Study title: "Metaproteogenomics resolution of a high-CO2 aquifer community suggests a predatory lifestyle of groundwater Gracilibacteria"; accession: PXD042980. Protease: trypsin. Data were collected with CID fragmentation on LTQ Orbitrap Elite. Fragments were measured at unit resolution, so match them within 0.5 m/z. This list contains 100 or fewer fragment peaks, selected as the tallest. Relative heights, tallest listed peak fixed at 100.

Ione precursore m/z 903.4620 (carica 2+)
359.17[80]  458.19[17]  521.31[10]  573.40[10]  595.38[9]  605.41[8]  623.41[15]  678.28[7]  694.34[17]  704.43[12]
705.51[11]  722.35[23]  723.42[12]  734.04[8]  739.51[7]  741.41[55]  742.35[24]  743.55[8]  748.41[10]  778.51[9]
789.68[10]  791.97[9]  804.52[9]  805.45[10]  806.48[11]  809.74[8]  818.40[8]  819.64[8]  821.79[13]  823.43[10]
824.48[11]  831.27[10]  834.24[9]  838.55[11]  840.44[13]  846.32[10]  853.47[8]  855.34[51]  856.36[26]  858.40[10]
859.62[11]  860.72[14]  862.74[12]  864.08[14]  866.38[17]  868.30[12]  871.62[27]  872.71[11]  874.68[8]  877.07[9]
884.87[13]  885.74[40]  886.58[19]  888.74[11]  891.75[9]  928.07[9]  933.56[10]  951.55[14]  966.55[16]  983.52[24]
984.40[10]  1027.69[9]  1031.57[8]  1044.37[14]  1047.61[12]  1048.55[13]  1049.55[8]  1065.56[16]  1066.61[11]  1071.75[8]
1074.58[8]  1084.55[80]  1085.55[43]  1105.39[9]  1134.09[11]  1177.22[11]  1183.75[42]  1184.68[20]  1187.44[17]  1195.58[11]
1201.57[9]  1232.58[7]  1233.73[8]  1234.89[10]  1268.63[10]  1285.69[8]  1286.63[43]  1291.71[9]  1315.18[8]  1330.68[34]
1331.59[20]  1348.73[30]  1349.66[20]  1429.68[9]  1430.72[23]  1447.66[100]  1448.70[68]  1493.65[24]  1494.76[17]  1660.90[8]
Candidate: GVGVYFVTQNPADVPDK (90%)
Molecular formula: C82H124N20O26; Calculated monoisotopic mass: 1804.8996 Da; Mass error: +5.5 ppm; Share of listed intensity explained: 58%
Matched peaks:
359.17	y3
458.19	y4 or b5-H2O
573.40	y5
595.38	a6
605.41	b6-H2O
623.41	b6
694.34	a7
704.43	b7-H2O
722.35	b7
741.41	y7
742.35	y7 isotope
805.45	b8-H2O
823.43	b8
855.34	y8
856.36	y8 isotope
933.56	b9-H2O
951.55	b9
983.52	y9
984.40	y9 isotope
1047.61	b10-H2O
1048.55	b10-NH3
1049.55	b10-NH3 isotope
1065.56	b10
1066.61	b10 isotope
1084.55	y10
1085.55	y10 isotope
1183.75	y11
1184.68	y11 isotope
1233.73	b12
1330.68	y12
1348.73	b13
1349.66	b13 isotope
1429.68	b14-H2O
1430.72	b14-NH3
1447.66	b14
1448.70	b14 isotope
1493.65	y13
1494.76	y13 isotope